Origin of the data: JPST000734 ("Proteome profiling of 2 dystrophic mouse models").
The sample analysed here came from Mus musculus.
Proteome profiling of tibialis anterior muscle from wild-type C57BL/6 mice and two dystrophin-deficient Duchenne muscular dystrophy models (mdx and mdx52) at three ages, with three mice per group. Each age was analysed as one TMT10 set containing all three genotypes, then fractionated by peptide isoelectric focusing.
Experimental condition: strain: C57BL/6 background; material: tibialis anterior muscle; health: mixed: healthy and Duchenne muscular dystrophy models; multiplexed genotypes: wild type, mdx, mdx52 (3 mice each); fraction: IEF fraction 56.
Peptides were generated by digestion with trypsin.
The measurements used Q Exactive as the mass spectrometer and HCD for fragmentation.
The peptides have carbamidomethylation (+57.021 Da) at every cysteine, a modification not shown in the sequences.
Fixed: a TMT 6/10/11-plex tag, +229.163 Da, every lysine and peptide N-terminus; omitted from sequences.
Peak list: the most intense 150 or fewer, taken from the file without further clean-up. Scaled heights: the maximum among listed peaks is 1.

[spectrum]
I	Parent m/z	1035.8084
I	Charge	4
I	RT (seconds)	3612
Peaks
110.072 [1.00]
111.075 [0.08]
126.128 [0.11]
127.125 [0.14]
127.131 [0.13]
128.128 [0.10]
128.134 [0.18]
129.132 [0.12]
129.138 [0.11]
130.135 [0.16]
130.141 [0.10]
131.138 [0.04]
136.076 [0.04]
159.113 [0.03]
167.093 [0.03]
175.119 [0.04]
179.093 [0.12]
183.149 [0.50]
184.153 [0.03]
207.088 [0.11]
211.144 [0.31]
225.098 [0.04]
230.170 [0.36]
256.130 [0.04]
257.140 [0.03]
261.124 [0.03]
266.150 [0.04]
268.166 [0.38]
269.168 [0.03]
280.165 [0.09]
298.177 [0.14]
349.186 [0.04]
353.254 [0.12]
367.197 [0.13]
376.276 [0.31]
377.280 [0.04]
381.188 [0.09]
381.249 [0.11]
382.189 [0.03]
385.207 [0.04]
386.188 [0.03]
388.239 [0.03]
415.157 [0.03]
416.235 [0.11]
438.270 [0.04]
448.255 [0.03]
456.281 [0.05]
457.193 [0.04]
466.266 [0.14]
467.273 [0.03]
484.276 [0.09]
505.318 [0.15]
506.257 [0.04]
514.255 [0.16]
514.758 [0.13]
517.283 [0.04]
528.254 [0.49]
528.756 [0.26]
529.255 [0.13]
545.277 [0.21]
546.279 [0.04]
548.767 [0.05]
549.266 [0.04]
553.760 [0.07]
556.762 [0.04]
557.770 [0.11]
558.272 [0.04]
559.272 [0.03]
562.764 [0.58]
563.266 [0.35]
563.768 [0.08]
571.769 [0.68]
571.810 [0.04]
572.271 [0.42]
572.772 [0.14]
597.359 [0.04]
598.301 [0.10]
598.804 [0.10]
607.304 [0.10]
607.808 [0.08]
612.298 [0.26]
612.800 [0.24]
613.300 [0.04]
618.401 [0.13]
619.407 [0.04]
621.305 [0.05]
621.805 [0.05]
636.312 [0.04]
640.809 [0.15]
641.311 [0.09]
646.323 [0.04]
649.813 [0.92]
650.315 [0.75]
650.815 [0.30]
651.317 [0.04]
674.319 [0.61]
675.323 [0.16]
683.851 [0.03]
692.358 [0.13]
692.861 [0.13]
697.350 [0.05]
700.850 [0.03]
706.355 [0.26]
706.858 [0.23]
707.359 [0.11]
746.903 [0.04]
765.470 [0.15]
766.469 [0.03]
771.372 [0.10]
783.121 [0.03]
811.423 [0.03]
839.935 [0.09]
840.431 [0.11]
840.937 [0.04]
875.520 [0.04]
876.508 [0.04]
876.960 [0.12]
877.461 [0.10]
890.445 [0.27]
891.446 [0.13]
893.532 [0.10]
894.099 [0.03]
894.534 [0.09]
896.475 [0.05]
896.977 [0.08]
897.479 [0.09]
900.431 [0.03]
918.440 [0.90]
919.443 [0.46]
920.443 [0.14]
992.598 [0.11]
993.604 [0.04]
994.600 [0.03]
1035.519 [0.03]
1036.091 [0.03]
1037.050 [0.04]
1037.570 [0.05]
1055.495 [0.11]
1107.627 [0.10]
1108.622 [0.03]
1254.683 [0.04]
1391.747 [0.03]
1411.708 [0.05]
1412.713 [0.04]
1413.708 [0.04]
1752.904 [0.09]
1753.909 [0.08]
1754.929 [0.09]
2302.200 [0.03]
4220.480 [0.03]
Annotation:
  376.276 y1 +K
  505.318 y2 +E
  618.401 y3 +L
  765.470 y4 +F
  893.532 y5 +Q
  992.598 y6 +V
  1107.627 y7 +D
  1254.683 y8 +F
  1391.747 y9 +H
  746.903 y10++ +T
  1752.904 y12 +PY
  876.960 y12++
  416.235 b2 +GE
  545.277 b3 +E
  674.319 b4 +E
  771.372 b5 +P
  918.440 b6 +F
  1055.495 b7 +H
  528.254 b7++
  571.769 b8++ +S
  621.305 b9++ +V
  649.813 b10++ +G
  1411.708 b11 +L
  706.355 b11++
  811.423 b13++ +PI
  839.935 b14++ +G
  896.475 b15++ +L
  875.520 y5-H2O
  876.508 y5-NH3
  900.431 b6-H2O
  562.764 b8-H2O++
  612.298 b9-H2O++
  640.809 b10-H2O++
  697.350 b11-H2O++
  388.239 a2
  517.283 a3
  646.323 a4
  890.445 a6
  183.149 LP-CO internal
  207.088 HS-H2O internal
  211.144 LP internal
  225.098 HS internal
  261.124 PY internal
  268.166 GLP internal
  280.165 PLS-H2O internal
  298.177 PLS internal
  381.188 HSVG internal
  381.249 GLPI internal
  382.189 PFH internal
  385.207 PLSS internal
  484.276 PLSSV internal
  597.359 PLSSVI internal
  110.072 imm. H
  136.076 imm. Y
  230.170 intact tag
  126.128 reporter ion
  127.125 reporter ion
  127.131 reporter ion
  128.128 reporter ion
  128.134 reporter ion
  129.132 reporter ion
  129.138 reporter ion
  130.135 reporter ion
  130.141 reporter ion
  131.138 reporter ion
  111.075 imm. H M+1
  184.153 LP-CO internal M+1
  269.168 GLP internal M+1
  377.280 y1 M+1
  528.756 b7++ M+1
  529.255 b7++ M+2
  546.279 b3 M+1
  563.266 b8-H2O++ M+1
  563.768 b8-H2O++ M+2
  572.271 b8++ M+1
  572.772 b8++ M+2
  612.800 b9-H2O++ M+1
  613.300 b9-H2O++ M+2
  619.407 y3 M+1
  621.805 b9++ M+1
  641.311 b10-H2O++ M+1
  650.315 b10++ M+1
  650.815 b10++ M+2
  651.317 b10++ M+3
  675.323 b4 M+1
  706.858 b11++ M+1
  707.359 b11++ M+2
  766.469 y4 M+1
  840.431 b14++ M+1
  840.937 b14++ M+2
  877.461 y12++ M+1
  891.446 a6 M+1
  894.534 y5 M+1
  896.977 b15++ M+1
  897.479 b15++ M+2
  919.443 b6 M+1
  920.443 b6 M+2
  993.604 y6 M+1
  994.600 y6 M+2
  1108.622 y7 M+1
  1412.713 b11 M+1
  1413.708 b11 M+2
  1753.909 y12 M+1
Leading candidate: GEEEPFHSVGLPIGLPLSSVIPYTHFDVQFLEK (0.99)
PTMs: only the fixed ones | Chemical formula: C189[13C]8H297N41[15N]2O54 | Share of listed intensity explained: 86% | Protein: Myomesin 2 (Myom2, Q14BI5) | Organism: Mus musculus | Residues the ladder does not order: G1-E2, P12-I13, P16-I21, P22-Y23